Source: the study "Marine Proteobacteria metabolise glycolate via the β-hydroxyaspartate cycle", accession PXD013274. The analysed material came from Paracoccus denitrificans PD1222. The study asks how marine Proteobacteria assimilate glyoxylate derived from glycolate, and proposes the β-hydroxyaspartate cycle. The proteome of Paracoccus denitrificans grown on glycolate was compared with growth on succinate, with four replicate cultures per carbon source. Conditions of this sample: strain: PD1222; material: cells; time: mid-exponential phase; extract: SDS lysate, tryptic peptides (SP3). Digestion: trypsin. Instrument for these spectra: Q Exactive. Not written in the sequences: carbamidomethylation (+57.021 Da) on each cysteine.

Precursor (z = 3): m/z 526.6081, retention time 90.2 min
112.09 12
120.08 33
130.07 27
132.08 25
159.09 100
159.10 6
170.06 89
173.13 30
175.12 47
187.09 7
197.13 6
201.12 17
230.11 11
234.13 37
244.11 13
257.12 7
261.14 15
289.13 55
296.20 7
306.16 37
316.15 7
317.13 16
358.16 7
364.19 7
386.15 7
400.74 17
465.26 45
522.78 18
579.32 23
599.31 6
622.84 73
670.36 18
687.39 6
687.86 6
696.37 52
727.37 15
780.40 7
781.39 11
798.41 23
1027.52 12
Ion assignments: 175.12 y_1+ | 687.39 y_5+ | 400.74 y_6++ | 465.26 y_7++ | 522.78 y_8++ | 579.32 y_9++ | 622.84 y_10++ | 696.37 y_11++ | 670.36 y_5-NH3+ | 1027.52 y_8-NH3+ | 306.16 a_2+ | 173.13 internal-SL-CO | 201.12 internal-SL | 316.15 internal-SLD | 358.16 internal-LDE | 112.09 immonium R-NH3 | 120.08 immonium F | 159.09 immonium W
Peptide matches:
- WFSLDEINELRR - 99%
Calculated mass: 1576.7998 Da; Error: +1.7 ppm; Intensity explained: 58%; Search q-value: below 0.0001; From protein: Cobyrinic acid a,c-diamide synthase (Pden_2913, A1B653); Residues: 77-88; Organism: Paracoccus denitrificans; Order taken from the database: N8-R11